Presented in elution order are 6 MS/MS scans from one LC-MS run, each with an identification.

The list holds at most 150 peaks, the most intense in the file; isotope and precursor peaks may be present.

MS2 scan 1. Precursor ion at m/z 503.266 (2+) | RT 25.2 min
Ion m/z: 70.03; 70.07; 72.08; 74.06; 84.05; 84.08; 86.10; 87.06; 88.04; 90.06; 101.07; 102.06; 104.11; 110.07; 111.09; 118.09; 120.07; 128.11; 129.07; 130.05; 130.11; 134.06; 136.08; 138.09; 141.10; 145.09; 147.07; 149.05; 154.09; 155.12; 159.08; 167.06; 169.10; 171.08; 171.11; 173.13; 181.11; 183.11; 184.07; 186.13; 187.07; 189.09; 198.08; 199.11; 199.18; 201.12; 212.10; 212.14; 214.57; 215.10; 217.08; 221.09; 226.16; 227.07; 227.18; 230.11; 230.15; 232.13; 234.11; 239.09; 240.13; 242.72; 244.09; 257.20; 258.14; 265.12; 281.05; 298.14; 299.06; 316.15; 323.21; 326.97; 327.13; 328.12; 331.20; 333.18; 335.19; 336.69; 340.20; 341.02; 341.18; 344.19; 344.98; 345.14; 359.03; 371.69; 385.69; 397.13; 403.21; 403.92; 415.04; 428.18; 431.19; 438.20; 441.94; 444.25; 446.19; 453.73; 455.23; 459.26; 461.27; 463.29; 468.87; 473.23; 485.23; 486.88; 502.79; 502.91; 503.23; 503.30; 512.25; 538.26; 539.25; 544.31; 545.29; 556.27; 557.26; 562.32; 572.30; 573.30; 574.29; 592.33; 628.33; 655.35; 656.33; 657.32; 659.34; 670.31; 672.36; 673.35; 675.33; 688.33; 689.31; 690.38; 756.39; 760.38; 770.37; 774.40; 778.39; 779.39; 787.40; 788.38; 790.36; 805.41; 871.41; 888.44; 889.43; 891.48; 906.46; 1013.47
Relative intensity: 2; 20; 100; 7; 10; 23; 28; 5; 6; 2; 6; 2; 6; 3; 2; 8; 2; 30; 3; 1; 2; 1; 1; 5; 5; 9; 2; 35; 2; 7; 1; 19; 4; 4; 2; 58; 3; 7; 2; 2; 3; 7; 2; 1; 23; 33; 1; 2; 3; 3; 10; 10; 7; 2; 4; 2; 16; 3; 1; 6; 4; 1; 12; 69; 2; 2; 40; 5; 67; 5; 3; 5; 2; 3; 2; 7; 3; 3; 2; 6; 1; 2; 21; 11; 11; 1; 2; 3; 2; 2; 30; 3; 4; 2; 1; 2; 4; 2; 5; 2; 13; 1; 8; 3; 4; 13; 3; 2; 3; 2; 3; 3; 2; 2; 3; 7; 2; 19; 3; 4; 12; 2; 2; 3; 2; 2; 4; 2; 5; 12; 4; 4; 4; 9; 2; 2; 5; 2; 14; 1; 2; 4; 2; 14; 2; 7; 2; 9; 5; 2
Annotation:
120.07	y1 +T
234.11	y2 +N
333.18	y3 +V
690.38	y6 +KQT
805.41	y7 +D
403.21	y7++
201.12	b2 +SL
316.15	b3 +D
444.25	b4 +K
572.30	b5 +Q
673.35	b6 +T
102.06	y1-H2O
217.08	y2-NH3
672.36	y6-H2O
336.69	y6-H2O++
787.40	y7-H2O
788.38	y7-NH3
183.11	b2-H2O
298.14	b3-H2O
656.33	b6-NH3
173.13	a2
544.31	a5
473.23	internal DKQT
72.08	imm. V
74.06	imm. T
84.05	imm. Q-NH3
84.08	imm. K-NH3
86.10	imm. L/I
87.06	imm. N
88.04	imm. D
101.07	imm. Q
Leading candidate: SLDKQTVNT - secure, 98%
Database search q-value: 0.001

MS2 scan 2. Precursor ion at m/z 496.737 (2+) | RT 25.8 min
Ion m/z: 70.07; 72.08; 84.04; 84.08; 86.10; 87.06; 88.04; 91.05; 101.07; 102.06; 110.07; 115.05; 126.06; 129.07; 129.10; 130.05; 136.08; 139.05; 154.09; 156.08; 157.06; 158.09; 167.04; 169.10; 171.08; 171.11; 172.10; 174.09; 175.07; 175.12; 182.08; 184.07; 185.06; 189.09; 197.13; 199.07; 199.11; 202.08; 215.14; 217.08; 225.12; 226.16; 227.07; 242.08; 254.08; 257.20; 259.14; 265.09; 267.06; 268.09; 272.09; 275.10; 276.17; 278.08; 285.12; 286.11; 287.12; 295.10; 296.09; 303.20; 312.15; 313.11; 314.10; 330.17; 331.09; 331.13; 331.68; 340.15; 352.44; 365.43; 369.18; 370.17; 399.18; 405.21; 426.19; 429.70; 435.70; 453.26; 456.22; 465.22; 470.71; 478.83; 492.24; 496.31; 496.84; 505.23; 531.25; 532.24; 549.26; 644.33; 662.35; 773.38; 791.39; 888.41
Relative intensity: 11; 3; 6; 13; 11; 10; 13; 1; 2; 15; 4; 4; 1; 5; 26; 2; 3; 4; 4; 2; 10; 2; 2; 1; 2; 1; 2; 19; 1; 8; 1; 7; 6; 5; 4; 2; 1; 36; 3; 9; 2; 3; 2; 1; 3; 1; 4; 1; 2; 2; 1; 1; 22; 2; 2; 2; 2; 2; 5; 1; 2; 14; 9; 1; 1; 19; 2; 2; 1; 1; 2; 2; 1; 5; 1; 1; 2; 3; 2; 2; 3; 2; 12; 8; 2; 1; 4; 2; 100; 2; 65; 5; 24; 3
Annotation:
175.12	y1 +R
276.17	y2 +T
405.21	y3 +E
492.24	y4 +S
549.26	y5 +G
662.35	y6 +L
331.68	y6++
791.39	y7 +E
202.08	b2 +NS
331.13	b3 +E
158.09	y1-NH3
259.14	y2-NH3
531.25	y5-H2O
532.24	y5-NH3
773.38	y7-H2O
184.07	b2-H2O
185.06	b2-NH3
313.11	b3-H2O
314.10	b3-NH3
426.19	b4-H2O
87.06	a1
174.09	a2
171.11	internal LG
189.09	internal SE-CO
199.07	internal SE-H2O
217.08	internal SE
312.15	internal SEL-H2O
330.17	internal SEL
84.04	imm. E-H2O
86.10	imm. L/I
102.06	imm. E
Leading candidate: NSELGSETR - secure, 99%
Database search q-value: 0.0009

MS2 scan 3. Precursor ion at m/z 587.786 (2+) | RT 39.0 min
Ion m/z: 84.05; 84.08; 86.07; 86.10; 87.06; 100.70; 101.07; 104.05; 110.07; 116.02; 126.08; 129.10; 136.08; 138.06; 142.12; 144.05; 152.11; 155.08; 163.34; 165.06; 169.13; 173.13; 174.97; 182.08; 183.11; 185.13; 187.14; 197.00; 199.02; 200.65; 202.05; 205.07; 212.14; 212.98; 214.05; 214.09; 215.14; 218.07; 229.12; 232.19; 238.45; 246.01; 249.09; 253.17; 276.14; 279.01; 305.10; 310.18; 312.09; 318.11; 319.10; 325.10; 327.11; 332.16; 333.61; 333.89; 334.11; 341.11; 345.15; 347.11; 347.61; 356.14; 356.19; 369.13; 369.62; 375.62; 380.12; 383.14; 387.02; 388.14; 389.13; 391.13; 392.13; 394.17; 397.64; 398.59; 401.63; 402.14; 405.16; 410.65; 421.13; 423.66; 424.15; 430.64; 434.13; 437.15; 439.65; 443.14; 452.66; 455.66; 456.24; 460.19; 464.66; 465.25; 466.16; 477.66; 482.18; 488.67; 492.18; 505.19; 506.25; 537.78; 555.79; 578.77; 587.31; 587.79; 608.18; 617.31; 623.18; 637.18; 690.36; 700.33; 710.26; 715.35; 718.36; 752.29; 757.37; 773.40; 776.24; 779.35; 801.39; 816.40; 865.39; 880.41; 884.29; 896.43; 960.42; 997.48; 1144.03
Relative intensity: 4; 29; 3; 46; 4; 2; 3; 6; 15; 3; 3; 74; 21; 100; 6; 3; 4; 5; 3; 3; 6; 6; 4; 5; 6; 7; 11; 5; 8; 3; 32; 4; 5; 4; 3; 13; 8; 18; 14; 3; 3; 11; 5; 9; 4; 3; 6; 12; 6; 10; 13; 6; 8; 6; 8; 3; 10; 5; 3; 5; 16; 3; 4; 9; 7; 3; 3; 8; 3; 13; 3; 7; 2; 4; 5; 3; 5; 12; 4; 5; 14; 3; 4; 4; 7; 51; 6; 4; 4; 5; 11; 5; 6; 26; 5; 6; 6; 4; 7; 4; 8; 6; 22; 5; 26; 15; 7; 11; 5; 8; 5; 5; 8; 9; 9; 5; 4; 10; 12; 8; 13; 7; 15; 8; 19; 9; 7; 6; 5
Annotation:
182.08	y1 +Y
310.18	y2 +K
960.42	y7
215.14	b2 +LT
617.31	b5 +MRD
718.36	b6 +T
865.39	b7 +M[Oxidation]
896.43	y7-CH4SO
997.48	y8-CH4SO
801.39	b7-CH4SO
187.14	a2
555.79	p-CH4SO++
84.08	imm. K-NH3
86.10	imm. L/I
104.05	imm. M
136.08	imm. Y
Leading candidate: LTMRDTM[Oxidation]KY - probable, 90%
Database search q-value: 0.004

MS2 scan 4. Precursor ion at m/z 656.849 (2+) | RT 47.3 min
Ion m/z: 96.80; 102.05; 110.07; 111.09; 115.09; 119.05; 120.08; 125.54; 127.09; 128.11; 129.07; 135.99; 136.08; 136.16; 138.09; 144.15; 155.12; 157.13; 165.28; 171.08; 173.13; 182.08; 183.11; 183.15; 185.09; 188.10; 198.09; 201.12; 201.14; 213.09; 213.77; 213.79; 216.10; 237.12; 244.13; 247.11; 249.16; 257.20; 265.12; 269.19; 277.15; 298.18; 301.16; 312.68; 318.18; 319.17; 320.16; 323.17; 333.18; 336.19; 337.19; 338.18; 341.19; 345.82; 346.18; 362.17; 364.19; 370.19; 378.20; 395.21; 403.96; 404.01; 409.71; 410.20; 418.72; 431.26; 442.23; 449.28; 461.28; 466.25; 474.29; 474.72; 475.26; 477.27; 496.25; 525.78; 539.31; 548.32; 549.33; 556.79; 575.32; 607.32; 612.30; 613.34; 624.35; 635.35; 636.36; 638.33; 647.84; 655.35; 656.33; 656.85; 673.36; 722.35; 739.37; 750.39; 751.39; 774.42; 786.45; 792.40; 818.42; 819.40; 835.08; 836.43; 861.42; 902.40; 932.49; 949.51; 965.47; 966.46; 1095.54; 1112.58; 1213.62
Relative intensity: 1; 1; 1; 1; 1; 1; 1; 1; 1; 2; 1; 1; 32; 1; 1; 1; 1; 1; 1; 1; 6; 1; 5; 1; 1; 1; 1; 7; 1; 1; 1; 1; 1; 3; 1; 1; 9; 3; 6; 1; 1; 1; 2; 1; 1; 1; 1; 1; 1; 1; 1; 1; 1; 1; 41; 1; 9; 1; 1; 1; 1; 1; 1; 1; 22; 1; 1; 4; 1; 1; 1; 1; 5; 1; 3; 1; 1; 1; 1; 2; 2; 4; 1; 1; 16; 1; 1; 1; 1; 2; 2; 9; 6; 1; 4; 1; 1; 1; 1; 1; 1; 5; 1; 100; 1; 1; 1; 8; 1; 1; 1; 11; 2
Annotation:
182.08	y1 +Y
338.18	y2 +R
395.21	y3 +G
496.25	y4 +T
624.35	y5 +K
312.68	y5++
739.37	y6 +D
370.19	y6++
836.43	y7 +P
418.72	y7++
949.51	y8 +I
475.26	y8++
1112.58	y9 +Y
556.79	y9++
1213.62	y10 +T
607.32	y10++
201.12	b2 +VT
364.19	b3 +Y
477.27	b4 +I
722.35	y6-NH3
818.42	y7-H2O
819.40	y7-NH3
409.71	y7-H2O++
410.20	y7-NH3++
932.49	y8-NH3
466.25	y8-H2O++
1095.54	y9-NH3
183.11	b2-H2O
346.18	b3-H2O
173.13	a2
336.19	a3
449.28	a4
656.85	p++
185.09	internal PD-CO
213.09	internal PD
237.12	internal TY-CO
244.13	internal DK
247.11	internal TY-H2O
249.16	internal YI-CO
265.12	internal TY
277.15	internal YI
341.19	internal PDK
378.20	internal TYI
442.23	internal PDKT
655.35	internal PDKTGR
136.08	imm. Y
Leading candidate: VTYIPDKTGRY - secure, 99%
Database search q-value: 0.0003

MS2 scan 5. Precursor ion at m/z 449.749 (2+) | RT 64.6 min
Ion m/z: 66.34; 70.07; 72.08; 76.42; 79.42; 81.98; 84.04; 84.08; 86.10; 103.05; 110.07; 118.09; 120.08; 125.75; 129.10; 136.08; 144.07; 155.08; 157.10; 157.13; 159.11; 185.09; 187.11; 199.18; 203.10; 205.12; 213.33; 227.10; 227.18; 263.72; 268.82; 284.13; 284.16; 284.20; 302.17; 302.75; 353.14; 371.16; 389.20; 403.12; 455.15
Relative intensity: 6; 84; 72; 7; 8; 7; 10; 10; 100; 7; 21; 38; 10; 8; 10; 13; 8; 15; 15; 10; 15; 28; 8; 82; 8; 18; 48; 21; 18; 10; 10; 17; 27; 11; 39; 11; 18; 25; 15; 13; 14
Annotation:
118.09	y1 +V
205.12	y2 +S
302.17	y3 +P
389.20	y4 +S
227.18	b2 +LI
284.20	b3 +G
187.11	y2-H2O
284.16	y3-H2O
199.18	a2
155.08	internal GP
157.10	internal SP-CO
185.09	internal SP
227.10	internal PE
284.13	internal GPE
371.16	internal GPES
70.07	imm. P
72.08	imm. V
84.04	imm. E-H2O
86.10	imm. L/I
Leading candidate: LIGPESPSV - secure, 99%
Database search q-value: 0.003

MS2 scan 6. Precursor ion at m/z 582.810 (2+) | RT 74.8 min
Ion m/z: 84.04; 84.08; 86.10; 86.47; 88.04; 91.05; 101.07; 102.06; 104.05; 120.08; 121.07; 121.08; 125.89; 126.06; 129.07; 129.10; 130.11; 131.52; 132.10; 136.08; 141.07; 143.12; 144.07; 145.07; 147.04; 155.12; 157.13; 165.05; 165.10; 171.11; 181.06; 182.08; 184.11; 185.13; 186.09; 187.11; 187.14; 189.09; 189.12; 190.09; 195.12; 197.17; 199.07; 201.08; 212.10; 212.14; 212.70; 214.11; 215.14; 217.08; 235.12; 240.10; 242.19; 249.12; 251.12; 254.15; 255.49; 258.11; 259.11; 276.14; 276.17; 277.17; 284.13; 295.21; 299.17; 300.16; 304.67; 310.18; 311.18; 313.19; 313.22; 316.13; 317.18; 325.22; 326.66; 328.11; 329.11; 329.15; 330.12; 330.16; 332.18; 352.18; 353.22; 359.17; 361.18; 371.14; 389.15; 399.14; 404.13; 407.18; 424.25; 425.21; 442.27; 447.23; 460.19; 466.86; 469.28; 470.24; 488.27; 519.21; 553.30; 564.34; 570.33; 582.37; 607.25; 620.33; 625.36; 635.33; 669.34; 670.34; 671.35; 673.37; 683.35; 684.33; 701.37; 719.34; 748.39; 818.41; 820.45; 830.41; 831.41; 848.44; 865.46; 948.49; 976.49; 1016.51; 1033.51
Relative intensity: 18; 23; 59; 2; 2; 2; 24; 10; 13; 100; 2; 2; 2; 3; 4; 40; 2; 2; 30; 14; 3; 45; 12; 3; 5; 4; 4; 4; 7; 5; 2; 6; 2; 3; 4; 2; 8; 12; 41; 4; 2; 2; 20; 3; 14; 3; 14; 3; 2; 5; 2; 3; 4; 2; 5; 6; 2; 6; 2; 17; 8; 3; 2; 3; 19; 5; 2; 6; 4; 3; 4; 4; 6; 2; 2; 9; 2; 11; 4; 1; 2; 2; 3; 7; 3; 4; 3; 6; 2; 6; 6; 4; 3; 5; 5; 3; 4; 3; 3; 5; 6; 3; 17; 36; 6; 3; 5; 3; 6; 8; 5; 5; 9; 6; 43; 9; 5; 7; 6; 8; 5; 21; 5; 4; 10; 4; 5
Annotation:
132.10	y1 +I
189.12	y2 +G
317.18	y3 +Q
242.19	b2 +KL
313.22	b3 +A
442.27	b4 +E
570.33	b5 +Q
701.37	b6 +M
848.44	b7 +F
976.49	b8 +Q
1033.51	b9 +G
171.11	y2-H2O
299.17	y3-H2O
300.16	y3-NH3
447.23	y4-NH3
295.21	b3-H2O
424.25	b4-H2O
553.30	b5-NH3
683.35	b6-H2O
673.37	a6
157.13	internal LA-CO
185.13	internal LA
186.09	internal QG
240.10	internal EQ-H2O
258.11	internal EQ
276.14	internal FQ
371.14	internal EQM-H2O
389.15	internal EQM
407.18	internal QMF
460.19	internal AEQM
84.04	imm. E-H2O
84.08	imm. K-NH3
86.10	imm. L/I
101.07	imm. Q
102.06	imm. E
104.05	imm. M
120.08	imm. F
121.08	imm. F 13C
Leading candidate: KLAEQMFQGI - secure, 99%
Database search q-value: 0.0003

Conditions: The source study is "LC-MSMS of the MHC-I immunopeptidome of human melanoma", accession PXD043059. The biological source of the sample is Homo sapiens. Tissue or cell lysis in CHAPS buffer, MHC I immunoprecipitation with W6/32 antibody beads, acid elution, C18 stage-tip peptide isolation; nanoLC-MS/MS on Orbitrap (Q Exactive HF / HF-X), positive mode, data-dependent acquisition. The sample: extract: MHC class I immunoprecipitated peptides. Protease: none.